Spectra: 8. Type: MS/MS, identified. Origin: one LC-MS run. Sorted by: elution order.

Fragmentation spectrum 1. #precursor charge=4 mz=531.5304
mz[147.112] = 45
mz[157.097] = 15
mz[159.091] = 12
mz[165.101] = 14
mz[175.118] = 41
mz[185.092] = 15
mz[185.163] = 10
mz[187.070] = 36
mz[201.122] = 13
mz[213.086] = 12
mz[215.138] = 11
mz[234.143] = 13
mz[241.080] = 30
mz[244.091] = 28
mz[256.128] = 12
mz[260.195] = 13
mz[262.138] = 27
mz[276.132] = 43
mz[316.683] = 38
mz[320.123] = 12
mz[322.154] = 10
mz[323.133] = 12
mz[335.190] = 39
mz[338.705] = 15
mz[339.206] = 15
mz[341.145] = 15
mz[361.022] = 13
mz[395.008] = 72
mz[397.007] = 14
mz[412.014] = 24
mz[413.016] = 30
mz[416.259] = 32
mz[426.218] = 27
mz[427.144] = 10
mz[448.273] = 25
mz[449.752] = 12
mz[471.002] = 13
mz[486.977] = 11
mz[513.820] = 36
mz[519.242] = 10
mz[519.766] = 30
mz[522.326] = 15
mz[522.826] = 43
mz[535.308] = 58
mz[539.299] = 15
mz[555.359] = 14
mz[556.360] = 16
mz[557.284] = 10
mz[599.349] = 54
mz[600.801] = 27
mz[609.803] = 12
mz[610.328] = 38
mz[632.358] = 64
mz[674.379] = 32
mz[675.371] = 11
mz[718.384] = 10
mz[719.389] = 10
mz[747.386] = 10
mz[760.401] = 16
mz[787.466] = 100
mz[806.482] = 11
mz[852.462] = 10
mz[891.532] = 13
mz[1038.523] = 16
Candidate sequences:
1) ETQDPLKLHSSPASPSLTSK (prob. 90%)
Peaks accounted for:
mz[147.112] = 45 y1
mz[157.097] = 15 ?
mz[159.091] = 12 y3-H2O++
mz[165.101] = 14 ?
mz[175.118] = 41 ?
mz[185.092] = 15 ?
mz[185.163] = 10 ?
mz[187.070] = 36 ?
mz[201.122] = 13 ?
mz[213.086] = 12 b2-H2O
mz[215.138] = 11 ?
mz[234.143] = 13 y2
mz[241.080] = 30 ?
mz[244.091] = 28 ?
mz[256.128] = 12 internal SPA
mz[260.195] = 13 ?
mz[262.138] = 27 ?
mz[276.132] = 43 ?
mz[316.683] = 38 y6++
mz[320.123] = 12 ?
mz[322.154] = 10 ?
mz[323.133] = 12 ?
mz[335.190] = 39 y3
mz[338.705] = 15 ?
mz[339.206] = 15 ?
mz[341.145] = 15 b3-H2O
mz[361.022] = 13 ?
mz[395.008] = 72 ?
mz[397.007] = 14 ?
mz[412.014] = 24 ?
mz[413.016] = 30 ?
mz[416.259] = 32 ?
mz[426.218] = 27 ?
mz[427.144] = 10 ?
mz[448.273] = 25 y4
mz[449.752] = 12 ?
mz[471.002] = 13 ?
mz[486.977] = 11 ?
mz[513.820] = 36 ?
mz[519.242] = 10 ?
mz[519.766] = 30 ?
mz[522.326] = 15 ?
mz[522.826] = 43 ?
mz[535.308] = 58 y5
mz[539.299] = 15 ?
mz[555.359] = 14 ?
mz[556.360] = 16 ?
mz[557.284] = 10 ?
mz[599.349] = 54 ?
mz[600.801] = 27 ?
mz[609.803] = 12 b11-H2O++
mz[610.328] = 38 ?
mz[632.358] = 64 y6
mz[674.379] = 32 ?
mz[675.371] = 11 ?
mz[718.384] = 10 ?
mz[719.389] = 10 y7
mz[747.386] = 10 ?
mz[760.401] = 16 ?
mz[787.466] = 100 ?
mz[806.482] = 11 ?
mz[852.462] = 10 ?
mz[891.532] = 13 ?
mz[1038.523] = 16 ?

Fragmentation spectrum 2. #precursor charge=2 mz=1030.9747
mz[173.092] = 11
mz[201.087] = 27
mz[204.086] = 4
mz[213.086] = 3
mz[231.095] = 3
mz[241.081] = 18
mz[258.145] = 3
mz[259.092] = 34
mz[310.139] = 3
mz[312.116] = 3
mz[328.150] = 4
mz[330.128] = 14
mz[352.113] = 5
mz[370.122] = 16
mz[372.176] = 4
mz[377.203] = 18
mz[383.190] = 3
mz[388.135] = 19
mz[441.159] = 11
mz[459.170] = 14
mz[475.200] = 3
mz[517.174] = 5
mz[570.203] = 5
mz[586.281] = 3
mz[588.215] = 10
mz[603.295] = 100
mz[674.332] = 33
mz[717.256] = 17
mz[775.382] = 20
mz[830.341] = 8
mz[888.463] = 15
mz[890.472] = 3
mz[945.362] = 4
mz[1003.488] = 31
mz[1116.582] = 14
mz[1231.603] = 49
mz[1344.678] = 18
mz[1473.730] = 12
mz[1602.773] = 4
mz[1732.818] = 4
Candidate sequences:
1) AEEEEEIDIDLTAPETEK (prob. 99%)
Peaks accounted for:
mz[173.092] = 11 a2
mz[201.087] = 27 b2
mz[204.086] = 4 ?
mz[213.086] = 3 internal ET-H2O
mz[231.095] = 3 internal ET
mz[241.081] = 18 internal EE-H2O
mz[258.145] = 3 y2-H2O
mz[259.092] = 34 internal EE
mz[310.139] = 3 internal PET-H2O
mz[312.116] = 3 b3-H2O
mz[328.150] = 4 internal PET
mz[330.128] = 14 b3
mz[352.113] = 5 ?
mz[370.122] = 16 internal EEE-H2O
mz[372.176] = 4 internal EEI
mz[377.203] = 18 y3
mz[383.190] = 3 ?
mz[388.135] = 19 internal EEE
mz[441.159] = 11 b4-H2O
mz[459.170] = 14 b4
mz[475.200] = 3 ?
mz[517.174] = 5 internal EEEE
mz[570.203] = 5 b5-H2O
mz[586.281] = 3 ?
mz[588.215] = 10 b5
mz[603.295] = 100 y5
mz[674.332] = 33 y6
mz[717.256] = 17 b6
mz[775.382] = 20 y7
mz[830.341] = 8 b7
mz[888.463] = 15 y8
mz[890.472] = 3 ?
mz[945.362] = 4 b8
mz[1003.488] = 31 y9
mz[1116.582] = 14 y10
mz[1231.603] = 49 y11
mz[1344.678] = 18 y12
mz[1473.730] = 12 y13
mz[1602.773] = 4 y14
mz[1732.818] = 4 ?

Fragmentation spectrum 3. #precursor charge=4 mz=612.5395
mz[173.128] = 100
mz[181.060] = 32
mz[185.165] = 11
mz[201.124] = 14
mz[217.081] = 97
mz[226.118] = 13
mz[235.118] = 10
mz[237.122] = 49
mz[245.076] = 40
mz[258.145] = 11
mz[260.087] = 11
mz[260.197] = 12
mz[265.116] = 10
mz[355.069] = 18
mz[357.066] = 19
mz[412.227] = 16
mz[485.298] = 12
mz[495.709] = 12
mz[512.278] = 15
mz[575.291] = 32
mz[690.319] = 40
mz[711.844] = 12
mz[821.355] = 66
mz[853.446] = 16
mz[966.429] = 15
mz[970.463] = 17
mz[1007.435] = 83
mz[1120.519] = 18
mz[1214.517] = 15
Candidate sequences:
1) DEANKIAENNDLLWMDYHQK (prob. 90%)
Peaks accounted for:
mz[173.128] = 100 ?
mz[181.060] = 32 ?
mz[185.165] = 11 ?
mz[201.124] = 14 ?
mz[217.081] = 97 a2
mz[226.118] = 13 ?
mz[235.118] = 10 ?
mz[237.122] = 49 ?
mz[245.076] = 40 b2
mz[258.145] = 11 y2-NH3
mz[260.087] = 11 ?
mz[260.197] = 12 ?
mz[265.116] = 10 ?
mz[355.069] = 18 ?
mz[357.066] = 19 ?
mz[412.227] = 16 y3
mz[485.298] = 12 ?
mz[495.709] = 12 y7-NH3++
mz[512.278] = 15 ?
mz[575.291] = 32 y4
mz[690.319] = 40 y5
mz[711.844] = 12 b13-H2O++
mz[821.355] = 66 y6
mz[853.446] = 16 ?
mz[966.429] = 15 ?
mz[970.463] = 17 ?
mz[1007.435] = 83 y7
mz[1120.519] = 18 y8
mz[1214.517] = 15 b11

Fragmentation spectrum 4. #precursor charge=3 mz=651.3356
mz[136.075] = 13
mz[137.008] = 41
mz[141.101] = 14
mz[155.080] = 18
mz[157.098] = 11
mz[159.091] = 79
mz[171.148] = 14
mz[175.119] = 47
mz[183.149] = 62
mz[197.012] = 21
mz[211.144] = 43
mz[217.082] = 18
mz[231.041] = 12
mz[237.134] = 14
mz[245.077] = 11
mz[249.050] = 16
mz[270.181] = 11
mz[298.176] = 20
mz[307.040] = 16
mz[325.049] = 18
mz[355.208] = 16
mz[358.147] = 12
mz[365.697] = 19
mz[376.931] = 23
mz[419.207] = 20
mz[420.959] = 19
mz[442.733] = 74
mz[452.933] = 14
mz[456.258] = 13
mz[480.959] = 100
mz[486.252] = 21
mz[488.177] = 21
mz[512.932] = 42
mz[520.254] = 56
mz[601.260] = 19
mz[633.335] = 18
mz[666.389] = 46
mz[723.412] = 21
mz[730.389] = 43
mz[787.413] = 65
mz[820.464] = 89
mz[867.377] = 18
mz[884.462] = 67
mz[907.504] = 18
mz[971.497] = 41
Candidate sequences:
1) DEWGLVAPISPGPLTPM(+15.99)R (prob. 99%)
Peaks accounted for:
mz[136.075] = 13 ?
mz[137.008] = 41 ?
mz[141.101] = 14 ?
mz[155.080] = 18 internal PG
mz[157.098] = 11 ?
mz[159.091] = 79 imm W
mz[171.148] = 14 ?
mz[175.119] = 47 y1
mz[183.149] = 62 internal PI-CO
mz[197.012] = 21 ?
mz[211.144] = 43 internal PI
mz[217.082] = 18 a2
mz[231.041] = 12 ?
mz[237.134] = 14 ?
mz[245.077] = 11 b2
mz[249.050] = 16 ?
mz[270.181] = 11 internal GLV
mz[298.176] = 20 internal PIS
mz[307.040] = 16 ?
mz[325.049] = 18 ?
mz[355.208] = 16 y3-CH4SO
mz[358.147] = 12 ?
mz[365.697] = 19 y6++
mz[376.931] = 23 ?
mz[419.207] = 20 y3
mz[420.959] = 19 ?
mz[442.733] = 74 y8++
mz[452.933] = 14 ?
mz[456.258] = 13 y4-CH4SO
mz[480.959] = 100 ?
mz[486.252] = 21 y9++
mz[488.177] = 21 b4
mz[512.932] = 42 ?
mz[520.254] = 56 y4
mz[601.260] = 19 b5
mz[633.335] = 18 y5
mz[666.389] = 46 y6-CH4SO
mz[723.412] = 21 y7-CH4SO
mz[730.389] = 43 y6
mz[787.413] = 65 y7
mz[820.464] = 89 y8-CH4SO
mz[867.377] = 18 ?
mz[884.462] = 67 y8
mz[907.504] = 18 y9-CH4SO
mz[971.497] = 41 y9

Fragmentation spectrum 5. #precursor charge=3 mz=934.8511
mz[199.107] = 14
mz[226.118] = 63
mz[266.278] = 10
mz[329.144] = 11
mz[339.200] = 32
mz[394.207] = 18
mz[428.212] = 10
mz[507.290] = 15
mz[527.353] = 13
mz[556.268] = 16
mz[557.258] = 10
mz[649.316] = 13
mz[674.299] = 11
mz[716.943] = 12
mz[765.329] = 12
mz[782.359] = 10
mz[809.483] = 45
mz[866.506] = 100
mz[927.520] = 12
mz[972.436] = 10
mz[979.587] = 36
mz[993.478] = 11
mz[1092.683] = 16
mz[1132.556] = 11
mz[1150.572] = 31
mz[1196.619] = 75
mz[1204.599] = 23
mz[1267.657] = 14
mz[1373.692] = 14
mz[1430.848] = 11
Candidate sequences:
1) QEAVQPEPEPVPAPQLLLGPQGPGLIK (prob. 90%)
Peaks accounted for:
mz[199.107] = 14 ?
mz[226.118] = 63 internal QP
mz[266.278] = 10 ?
mz[329.144] = 11 b3
mz[339.200] = 32 internal PQL
mz[394.207] = 18 internal PAPQ
mz[428.212] = 10 b4
mz[507.290] = 15 internal PAPQL
mz[527.353] = 13 y5
mz[556.268] = 16 b5
mz[557.258] = 10 ?
mz[649.316] = 13 internal PEPEPV
mz[674.299] = 11 ?
mz[716.943] = 12 ?
mz[765.329] = 12 b7-NH3
mz[782.359] = 10 b7
mz[809.483] = 45 y8
mz[866.506] = 100 y9
mz[927.520] = 12 ?
mz[972.436] = 10 ?
mz[979.587] = 36 y10
mz[993.478] = 11 ?
mz[1092.683] = 16 y11
mz[1132.556] = 11 ?
mz[1150.572] = 31 ?
mz[1196.619] = 75 ?
mz[1204.599] = 23 ?
mz[1267.657] = 14 ?
mz[1373.692] = 14 ?
mz[1430.848] = 11 y14

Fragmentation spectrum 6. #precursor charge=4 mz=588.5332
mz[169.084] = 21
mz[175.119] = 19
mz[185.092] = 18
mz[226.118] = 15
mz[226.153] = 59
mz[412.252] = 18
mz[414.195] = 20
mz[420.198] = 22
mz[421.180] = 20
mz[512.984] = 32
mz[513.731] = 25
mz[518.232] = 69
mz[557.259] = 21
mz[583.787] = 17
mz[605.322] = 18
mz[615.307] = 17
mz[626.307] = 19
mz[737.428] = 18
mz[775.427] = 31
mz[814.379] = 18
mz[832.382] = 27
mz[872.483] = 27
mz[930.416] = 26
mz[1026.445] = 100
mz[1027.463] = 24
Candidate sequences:
1) GLPPAHDPWEPKPDWAHMGGR (prob. 90%)
Peaks accounted for:
mz[169.084] = 21 ?
mz[175.119] = 19 y1
mz[185.092] = 18 ?
mz[226.118] = 15 ?
mz[226.153] = 59 ?
mz[412.252] = 18 ?
mz[414.195] = 20 ?
mz[420.198] = 22 y4
mz[421.180] = 20 internal PAHD
mz[512.984] = 32 ?
mz[513.731] = 25 y9++
mz[518.232] = 69 internal PPAHD
mz[557.259] = 21 y5
mz[583.787] = 17 ?
mz[605.322] = 18 ?
mz[615.307] = 17 ?
mz[626.307] = 19 y11++
mz[737.428] = 18 ?
mz[775.427] = 31 ?
mz[814.379] = 18 y7
mz[832.382] = 27 y14++
mz[872.483] = 27 ?
mz[930.416] = 26 ?
mz[1026.445] = 100 y9
mz[1027.463] = 24 ?

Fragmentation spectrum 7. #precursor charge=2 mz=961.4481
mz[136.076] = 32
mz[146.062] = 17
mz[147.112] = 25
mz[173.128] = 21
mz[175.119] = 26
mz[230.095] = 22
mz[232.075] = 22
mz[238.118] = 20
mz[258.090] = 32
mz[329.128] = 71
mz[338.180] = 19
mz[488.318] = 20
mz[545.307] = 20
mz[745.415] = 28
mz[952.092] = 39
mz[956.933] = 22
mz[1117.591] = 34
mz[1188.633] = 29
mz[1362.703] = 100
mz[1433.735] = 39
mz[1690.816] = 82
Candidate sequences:
1) AC(+57.02)PC(+57.02)ASSAQMLQELLSR (prob. 99%)
Peaks accounted for:
mz[136.076] = 32 ?
mz[146.062] = 17 ?
mz[147.112] = 25 ?
mz[173.128] = 21 ?
mz[175.119] = 26 y1
mz[230.095] = 22 internal C(+57.02)P-CO
mz[232.075] = 22 b2
mz[238.118] = 20 ?
mz[258.090] = 32 internal C(+57.02)P
mz[329.128] = 71 b3
mz[338.180] = 19 ?
mz[488.318] = 20 y4
mz[545.307] = 20 ?
mz[745.415] = 28 y6
mz[952.092] = 39 ?
mz[956.933] = 22 ?
mz[1117.591] = 34 y9
mz[1188.633] = 29 y10
mz[1362.703] = 100 y12
mz[1433.735] = 39 y13
mz[1690.816] = 82 y15

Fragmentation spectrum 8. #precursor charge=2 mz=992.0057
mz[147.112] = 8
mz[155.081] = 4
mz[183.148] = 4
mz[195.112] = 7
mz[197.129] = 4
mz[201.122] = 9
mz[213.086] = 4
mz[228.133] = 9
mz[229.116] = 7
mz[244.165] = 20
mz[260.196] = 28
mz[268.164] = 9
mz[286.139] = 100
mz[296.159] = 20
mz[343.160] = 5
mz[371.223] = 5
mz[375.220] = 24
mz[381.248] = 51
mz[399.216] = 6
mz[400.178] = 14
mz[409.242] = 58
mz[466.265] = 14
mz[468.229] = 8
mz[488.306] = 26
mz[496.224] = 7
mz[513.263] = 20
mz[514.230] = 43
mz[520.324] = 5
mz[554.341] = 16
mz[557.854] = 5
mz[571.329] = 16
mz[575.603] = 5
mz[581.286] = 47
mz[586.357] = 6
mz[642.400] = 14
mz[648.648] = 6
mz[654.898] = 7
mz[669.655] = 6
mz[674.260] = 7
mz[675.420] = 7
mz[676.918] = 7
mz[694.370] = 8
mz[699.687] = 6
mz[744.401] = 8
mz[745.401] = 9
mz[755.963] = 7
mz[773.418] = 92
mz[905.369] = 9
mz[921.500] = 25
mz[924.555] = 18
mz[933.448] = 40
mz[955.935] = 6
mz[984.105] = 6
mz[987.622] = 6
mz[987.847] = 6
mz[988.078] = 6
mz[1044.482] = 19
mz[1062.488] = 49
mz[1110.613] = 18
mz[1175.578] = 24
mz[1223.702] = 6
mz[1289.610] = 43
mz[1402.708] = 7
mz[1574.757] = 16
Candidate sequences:
1) (-17.03)-QAIIGDINIEC(+57.02)PGMLDLK (prob. 90%)
Peaks accounted for:
mz[147.112] = 8 y1
mz[155.081] = 4 a2
mz[183.148] = 4 ?
mz[195.112] = 7 ?
mz[197.129] = 4 ?
mz[201.122] = 9 internal DI-CO
mz[213.086] = 4 ?
mz[228.133] = 9 internal IN
mz[229.116] = 7 internal DI
mz[244.165] = 20 ?
mz[260.196] = 28 y2
mz[268.164] = 9 a3
mz[286.139] = 100 internal IGD
mz[296.159] = 20 b3
mz[343.160] = 5 internal DIN
mz[371.223] = 5 ?
mz[375.220] = 24 y3
mz[381.248] = 51 a4
mz[399.216] = 6 ?
mz[400.178] = 14 internal GDIN
mz[409.242] = 58 b4
mz[466.265] = 14 b5
mz[468.229] = 8 ?
mz[488.306] = 26 y4
mz[496.224] = 7 ?
mz[513.263] = 20 ?
mz[514.230] = 43 internal PGMLD
mz[520.324] = 5 ?
mz[554.341] = 16 ?
mz[557.854] = 5 ?
mz[571.329] = 16 ?
mz[575.603] = 5 ?
mz[581.286] = 47 b6
mz[586.357] = 6 ?
mz[642.400] = 14 ?
mz[648.648] = 6 ?
mz[654.898] = 7 ?
mz[669.655] = 6 ?
mz[674.260] = 7 ?
mz[675.420] = 7 ?
mz[676.918] = 7 ?
mz[694.370] = 8 b7
mz[699.687] = 6 ?
mz[744.401] = 8 ?
mz[745.401] = 9 ?
mz[755.963] = 7 ?
mz[773.418] = 92 y7
mz[905.369] = 9 ?
mz[921.500] = 25 b9
mz[924.555] = 18 ?
mz[933.448] = 40 y8
mz[955.935] = 6 ?
mz[984.105] = 6 ?
mz[987.622] = 6 ?
mz[987.847] = 6 ?
mz[988.078] = 6 ?
mz[1044.482] = 19 y9-H2O
mz[1062.488] = 49 y9
mz[1110.613] = 18 ?
mz[1175.578] = 24 y10
mz[1223.702] = 6 ?
mz[1289.610] = 43 y11
mz[1402.708] = 7 y12
mz[1574.757] = 16 y14

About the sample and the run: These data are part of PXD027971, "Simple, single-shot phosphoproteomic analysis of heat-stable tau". The study's record names Macaca mulatta and Rattus norvegicus. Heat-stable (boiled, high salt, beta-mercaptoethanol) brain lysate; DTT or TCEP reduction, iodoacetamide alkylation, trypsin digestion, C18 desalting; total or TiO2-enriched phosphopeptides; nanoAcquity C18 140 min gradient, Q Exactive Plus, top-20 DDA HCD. Recorded for this sample: material: dorsolateral prefrontal cortex; time: 28.6 years of age; age group: aged; extract: heat-stable fraction, total lysate (unenriched). The digesting enzyme was trypsin.